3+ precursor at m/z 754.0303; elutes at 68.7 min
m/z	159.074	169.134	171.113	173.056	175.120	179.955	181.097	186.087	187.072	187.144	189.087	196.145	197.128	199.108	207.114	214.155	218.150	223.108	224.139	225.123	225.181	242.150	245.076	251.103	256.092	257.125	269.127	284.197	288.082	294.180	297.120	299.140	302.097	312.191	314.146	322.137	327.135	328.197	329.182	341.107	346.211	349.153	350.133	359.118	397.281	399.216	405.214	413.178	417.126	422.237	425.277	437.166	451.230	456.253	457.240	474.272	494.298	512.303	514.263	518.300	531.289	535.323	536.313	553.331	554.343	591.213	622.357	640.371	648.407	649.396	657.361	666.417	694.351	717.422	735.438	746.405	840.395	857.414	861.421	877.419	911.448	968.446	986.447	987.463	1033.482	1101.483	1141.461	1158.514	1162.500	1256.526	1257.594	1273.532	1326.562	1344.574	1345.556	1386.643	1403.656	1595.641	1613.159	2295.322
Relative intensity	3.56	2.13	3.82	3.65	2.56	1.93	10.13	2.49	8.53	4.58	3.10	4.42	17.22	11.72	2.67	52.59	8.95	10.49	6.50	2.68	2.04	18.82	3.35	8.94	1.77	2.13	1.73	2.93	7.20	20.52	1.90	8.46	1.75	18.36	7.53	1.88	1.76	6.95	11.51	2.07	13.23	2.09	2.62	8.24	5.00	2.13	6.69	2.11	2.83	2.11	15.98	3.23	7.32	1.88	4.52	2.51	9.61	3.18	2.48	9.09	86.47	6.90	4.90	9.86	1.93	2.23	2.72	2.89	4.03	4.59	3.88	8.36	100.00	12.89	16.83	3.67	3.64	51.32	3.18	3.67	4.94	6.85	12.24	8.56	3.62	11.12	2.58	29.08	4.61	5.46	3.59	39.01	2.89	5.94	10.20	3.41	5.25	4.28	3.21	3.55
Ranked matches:
* QIPTILSYADGDEYYGQQAK, probability 99%
Modified residues: none; Molecular formula: C101H150N24O35; Precursor mass error: -0.2 ppm; Share of listed intensity explained: 80%; Bond coverage: 14 of 19; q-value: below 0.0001; Source protein: Ribosome-associated complex subunit SSZ1 (SMACR_01370, A0A8S8ZW18); Residues: 46-65; Species: Sordaria macrospora
Fragment assignments: 218.150 y2+ +AK, 346.211 y3+ +Q, 474.272 y4+ +Q, 531.289 y5+ +G, 694.351 y6+ +Y, 857.414 y7+ +Y, 986.447 y8+ +E, 1101.483 y9+ +D, 1158.514 y10+ +G, 1273.532 y11+ +D, 1344.574 y12+ +A, 242.150 b2+ +QI, 553.331 b5+ +PTI, 666.417 b6+ +L, 1403.656 b13+, 328.197 y3-H2O+, 329.182 y3-NH3+, 456.253 y4-H2O+, 457.240 y4-NH3+, 514.263 y5-NH3+, 840.395 y7-NH3+, 968.446 y8-H2O+, 1141.461 y10-NH3+, 1256.526 y11-NH3+, 1326.562 y12-H2O+, 224.139 b2-H2O+, 225.123 b2-NH3+, 422.237 b4-H2O+, 535.323 b5-H2O+, 536.313 b5-NH3+, 648.407 b6-H2O+, 649.396 b6-NH3+, 735.438 b7-H2O+, 1257.594 b12-NH3+, 1386.643 b13-NH3+, 214.155 a2+, 171.113 int. PT-CO, 173.056 int. DG, 181.097 int. PT-H2O, 186.087 int. GQ, 187.072 int. AD, 199.108 int. PT, 223.108 int. SY-CO, 245.076 int. DE, 251.103 int. SY, 257.125 int. QQ, 288.082 int. DGD, 294.180 int. IPT-H2O, 299.140 int. YY-CO, 302.097 int. GDE, 312.191 int. IPT, 314.146 int. GQQ, 322.137 int. SYA, 327.135 int. YY, 349.153 int. YGQ, 350.133 int. YAD, 359.118 int. ADGD, 417.126 int. DGDE, 425.277 int. IPTI, 437.166 int. SYAD

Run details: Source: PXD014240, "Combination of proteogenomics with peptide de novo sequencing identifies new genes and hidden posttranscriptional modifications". The sample derives from Sordaria macrospora. Recorded for this sample: strain: R19027 (wild type); genotype: wild type; genome: PRJNA391581; material: mycelium; time: 7 days; medium: BMM liquid medium; method: trypsin digestion, pH 8. Protein cleavage by trypsin.